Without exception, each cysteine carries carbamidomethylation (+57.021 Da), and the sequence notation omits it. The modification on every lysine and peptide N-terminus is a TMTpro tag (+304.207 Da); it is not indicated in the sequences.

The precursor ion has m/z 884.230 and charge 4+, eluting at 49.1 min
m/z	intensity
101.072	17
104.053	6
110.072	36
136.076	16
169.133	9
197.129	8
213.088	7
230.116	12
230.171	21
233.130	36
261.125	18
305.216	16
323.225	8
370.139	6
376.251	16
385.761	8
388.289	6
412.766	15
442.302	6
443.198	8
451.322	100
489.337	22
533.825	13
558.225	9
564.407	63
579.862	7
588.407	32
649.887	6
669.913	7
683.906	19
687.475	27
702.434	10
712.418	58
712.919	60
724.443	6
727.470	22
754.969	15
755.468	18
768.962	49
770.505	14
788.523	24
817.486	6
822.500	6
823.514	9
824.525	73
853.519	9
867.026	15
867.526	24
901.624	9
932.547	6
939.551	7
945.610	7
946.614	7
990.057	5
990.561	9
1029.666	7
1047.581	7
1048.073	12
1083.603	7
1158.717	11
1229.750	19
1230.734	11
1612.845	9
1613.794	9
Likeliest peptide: ALVVTIQEAHGLPVMDDQTQGSDPYIK
Probability: 99%
Chemical formula: C144[13C]14H255N35[15N]4O49S; Calculated mass: 3532.8733 Da; Matched intensity: 80%; Cleavages seen: 22 of 26; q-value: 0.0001; Protein match: Synaptotagmin-11 (Syt11, Q9R0N3); Taxon: Mus musculus; Observed mass: 3532.891 Da; Order not shown by the fragments: I6-Q7, Q18-Q20, G21-S22
Identified fragments: 101.07 imm. Q, 104.05 imm. M, 110.07 imm. H, 136.08 imm. Y, 169.13 int(PV-28), 197.13 int(PV), 213.09 int(DP), 230.12 int(QT), 233.13 int(PY-28), 261.13 int(PY), 305.22 cleaved tag, 376.25 b1, 412.77 y4(2+), 443.20 int(PVMD), 451.32 y1, 489.34 b2, 558.23 int(PVMDD), 564.41 y2, 588.41 b3, 683.91 b10(2+), 687.48 b4, 712.42 b11(2+), 712.92 b11(2+) isotope, 727.47 y3, 768.96 b12(2+), 770.51 b5-18, 788.52 b5, 817.49 b13(2+), 824.53 y4, 867.03 b14(2+), 867.53 b14(2+) isotope, 932.55 b15(2+), 939.55 y5, 990.06 b16(2+), 990.56 b16(2+) isotope, 1029.67 b7, 1047.58 b17(2+), 1083.60 y7, 1158.72 b8, 1229.75 b9

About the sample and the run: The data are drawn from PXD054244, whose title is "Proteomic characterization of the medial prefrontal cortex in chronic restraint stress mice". Taxon: Mus musculus. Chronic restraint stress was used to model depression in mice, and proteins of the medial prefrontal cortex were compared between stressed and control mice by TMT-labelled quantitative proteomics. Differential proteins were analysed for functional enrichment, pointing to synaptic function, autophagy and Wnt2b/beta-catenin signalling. Recorded for this sample: material: medial prefrontal cortex. Digestion was done with trypsin. The instrument used was Orbitrap Fusion Lumos.